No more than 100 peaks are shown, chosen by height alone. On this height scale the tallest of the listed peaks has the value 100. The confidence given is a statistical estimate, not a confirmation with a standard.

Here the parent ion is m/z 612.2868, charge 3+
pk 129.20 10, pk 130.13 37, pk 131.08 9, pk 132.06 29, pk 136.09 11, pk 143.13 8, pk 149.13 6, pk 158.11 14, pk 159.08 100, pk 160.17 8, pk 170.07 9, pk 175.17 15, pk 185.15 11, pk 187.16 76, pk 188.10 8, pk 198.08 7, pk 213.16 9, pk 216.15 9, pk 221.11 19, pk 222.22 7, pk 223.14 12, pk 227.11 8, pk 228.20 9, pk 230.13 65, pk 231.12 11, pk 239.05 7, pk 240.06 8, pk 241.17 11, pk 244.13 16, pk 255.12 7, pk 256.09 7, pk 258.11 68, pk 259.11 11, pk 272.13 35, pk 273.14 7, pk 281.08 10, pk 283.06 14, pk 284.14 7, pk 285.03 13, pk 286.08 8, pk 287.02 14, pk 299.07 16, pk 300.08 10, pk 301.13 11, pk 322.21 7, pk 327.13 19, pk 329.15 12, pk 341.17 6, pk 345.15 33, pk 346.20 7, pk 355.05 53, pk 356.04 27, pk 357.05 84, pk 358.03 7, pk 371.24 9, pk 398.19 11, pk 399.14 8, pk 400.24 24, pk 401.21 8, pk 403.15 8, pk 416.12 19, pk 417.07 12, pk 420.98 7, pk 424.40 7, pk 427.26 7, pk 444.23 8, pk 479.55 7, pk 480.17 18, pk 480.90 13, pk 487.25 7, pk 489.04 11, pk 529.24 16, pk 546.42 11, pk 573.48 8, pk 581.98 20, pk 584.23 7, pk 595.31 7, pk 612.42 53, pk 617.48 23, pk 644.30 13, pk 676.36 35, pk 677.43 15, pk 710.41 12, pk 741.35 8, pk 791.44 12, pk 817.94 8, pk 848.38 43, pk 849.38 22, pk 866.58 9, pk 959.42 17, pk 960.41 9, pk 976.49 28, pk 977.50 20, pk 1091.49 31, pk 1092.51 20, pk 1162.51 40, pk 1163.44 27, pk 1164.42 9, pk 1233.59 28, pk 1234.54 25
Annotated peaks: 158.11 y1-NH3, 159.08 immonium W, 175.17 y1, 230.13 a2, 240.06 b2-H2O, 255.12 y2-NH3, 258.11 b2, 272.13 y2, 327.13 b3-H2O, 345.15 b3, 398.19 b4-H2O, 400.24 y3, 401.21 y3 13C, 416.12 b4, 489.04 y8²⁺, 529.24 y4, 546.42 y9²⁺, 581.98 y10²⁺, 584.23 b5-H2O, 617.48 y11²⁺, 676.36 y5, 677.43 y5 13C, 710.41 y12²⁺, 791.44 y6, 848.38 y7, 849.38 y7 13C, 959.42 y8-NH3 or a9, 976.49 y8, 977.50 y8 13C, 1091.49 y9, 1092.51 y9 13C, 1162.51 y10, 1163.44 y10 13C, 1233.59 y11, 1234.54 y11 13C
Best match: AWSAWAADQGDFEKPR, 0.99
Modified residues: none
Formula: C83H115N23O25
Monoisotopic mass: 1833.8434 Da
Error: -2.7 ppm
Matched intensity: 49%
Cleavages seen: 14 of 15
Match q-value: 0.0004
Specificity: one end was not made by the enzyme
Order taken from the database: A1-W2

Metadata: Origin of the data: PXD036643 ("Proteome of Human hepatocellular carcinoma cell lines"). In terms of species, the sample is from Homo sapiens. The sample: run type: fraction series; strain: HCCLM3; material: cultured cells; health: hepatocellular carcinoma; medium: DMEM with 10% fetal bovine serum; extract: whole-cell lysate tryptic peptides, high-pH reversed-phase fractionated; fraction: 4. The protease used was trypsin. MS2 spectra: HCD, acquired on Q Exactive HF. Fragment tolerance: 0.5 m/z.